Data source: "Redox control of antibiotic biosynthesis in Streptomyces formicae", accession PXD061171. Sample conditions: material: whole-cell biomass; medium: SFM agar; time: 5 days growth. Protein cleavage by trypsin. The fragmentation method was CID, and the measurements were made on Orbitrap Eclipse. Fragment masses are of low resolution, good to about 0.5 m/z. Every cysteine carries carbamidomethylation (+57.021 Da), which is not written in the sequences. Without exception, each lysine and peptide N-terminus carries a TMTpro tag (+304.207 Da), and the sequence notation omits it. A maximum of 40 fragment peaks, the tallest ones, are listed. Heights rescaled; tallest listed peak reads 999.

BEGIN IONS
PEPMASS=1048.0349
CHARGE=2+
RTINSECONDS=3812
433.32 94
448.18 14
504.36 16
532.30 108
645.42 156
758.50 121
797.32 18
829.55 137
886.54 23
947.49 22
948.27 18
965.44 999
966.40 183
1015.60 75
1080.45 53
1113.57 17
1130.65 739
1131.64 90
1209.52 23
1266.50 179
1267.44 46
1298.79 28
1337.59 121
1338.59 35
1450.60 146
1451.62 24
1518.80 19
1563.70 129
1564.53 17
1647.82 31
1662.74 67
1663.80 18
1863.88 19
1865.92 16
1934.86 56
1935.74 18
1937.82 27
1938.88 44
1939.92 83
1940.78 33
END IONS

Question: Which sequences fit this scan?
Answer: QVILAGEDPAGYESEGR
Match confidence: 0.99

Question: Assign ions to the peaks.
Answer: 448.18 [y4], 797.32 [y7], 965.44 [y9], 1080.45 [y10], 1209.52 [y11], 1266.50 [y12], 1337.59 [y13], 1450.60 [y14], 1563.70 [y15], 1662.74 [y16], 433.32 [b1], 532.30 [b2], 645.42 [b3], 758.50 [b4], 829.55 [b5], 886.54 [b6], 1015.60 [b7], 1130.65 [b8], 1298.79 [b10], 1518.80 [b12], 1647.82 [b13], 1863.88 [b15], 947.49 [y9-H2O], 1113.57 [b8-NH3], 504.36 [a2], 966.40 [y9 13C], 1131.64 [b8 13C], 1267.44 [y12 13C], 1338.59 [y13 13C], 1451.62 [y14 13C], 1564.53 [y15 13C], 1663.80 [y16 13C]

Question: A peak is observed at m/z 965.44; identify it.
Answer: m/z 965.44 is identified as y9, representing the last 9 residues (PAGYESEGR), charge 1+.

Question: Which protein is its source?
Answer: Methyltransferase type 12 (KY5_0307, A0A291Q1E9), residues 248 to 264.

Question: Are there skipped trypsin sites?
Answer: No missed cleavages.